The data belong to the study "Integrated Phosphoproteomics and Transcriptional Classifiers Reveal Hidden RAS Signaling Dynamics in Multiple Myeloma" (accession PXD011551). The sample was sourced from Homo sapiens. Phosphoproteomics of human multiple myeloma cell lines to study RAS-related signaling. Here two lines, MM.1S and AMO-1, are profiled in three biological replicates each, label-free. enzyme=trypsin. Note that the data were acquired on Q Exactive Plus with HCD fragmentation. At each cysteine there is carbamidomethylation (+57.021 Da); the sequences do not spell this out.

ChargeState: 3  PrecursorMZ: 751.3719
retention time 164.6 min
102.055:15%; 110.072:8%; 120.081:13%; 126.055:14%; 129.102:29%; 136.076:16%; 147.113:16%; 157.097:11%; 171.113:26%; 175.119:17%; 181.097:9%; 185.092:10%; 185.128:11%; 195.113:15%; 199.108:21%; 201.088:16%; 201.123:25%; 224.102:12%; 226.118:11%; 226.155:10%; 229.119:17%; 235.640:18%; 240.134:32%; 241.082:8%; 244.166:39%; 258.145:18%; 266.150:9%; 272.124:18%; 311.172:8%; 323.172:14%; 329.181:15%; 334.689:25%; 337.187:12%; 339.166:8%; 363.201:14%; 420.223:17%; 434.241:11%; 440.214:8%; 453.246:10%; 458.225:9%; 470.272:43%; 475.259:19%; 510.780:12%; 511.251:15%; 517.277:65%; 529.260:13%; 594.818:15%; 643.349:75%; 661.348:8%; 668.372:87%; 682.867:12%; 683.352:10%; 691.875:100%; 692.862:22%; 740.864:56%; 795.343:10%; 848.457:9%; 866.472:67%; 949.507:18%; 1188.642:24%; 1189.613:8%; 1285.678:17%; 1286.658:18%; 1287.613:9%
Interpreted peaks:
y1: 175.12
y4: 470.27
y4++: 235.64
y6: 668.37
y6++: 334.69
y8: 866.47
y14++: 740.86
b3: 258.15
b4: 329.18
b5: 458.23
b6: 529.26
y4-NH3: 453.25
y8-H2O: 848.46
y9-H3PO4: 949.51
y9-H3PO4++: 475.26
y10-H3PO4++: 510.78
y12-H3PO4: 1188.64
y12-H3PO4++: 594.82
y13-H3PO4: 1285.68
y13-H3PO4++: 643.35
y14-H3PO4++: 691.88
b3-H2O: 240.13
b4-H2O: 311.17
b5-H2O: 440.21
b6-H2O: 511.25
internal VG-CO: 129.10
internal VG: 157.10
internal AV: 171.11
internal PT-H2O: 181.10
internal SP: 185.09
internal LA: 185.13
internal PP: 195.11
internal PT: 199.11
internal AE: 201.09
internal SL: 201.12
internal PPA: 266.15
internal AEA: 272.12
internal PPAA: 337.19
internal GSPP: 339.17
internal PPPA: 363.20
internal PPPAA: 434.24
E immonium: 102.06
Rank 1: GSLAEAVGSPPPAAT(+79.97)PTPTPPTR - firm
Modified residues: phosphorylation on T15 | Molecular formula: C95H155N26O35P | Precursor error: +2.3 ppm | Matched intensity: 74% | Bonds covered: 9 of 22 | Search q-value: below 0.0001 | From protein: Epsin-1 (EPN1, Q9Y6I3) | Residues: 446-468 | Residues whose order the peaks leave open: G1-L3, V7-S9, P10-T15, P16-T17, P18-T19, P20-T22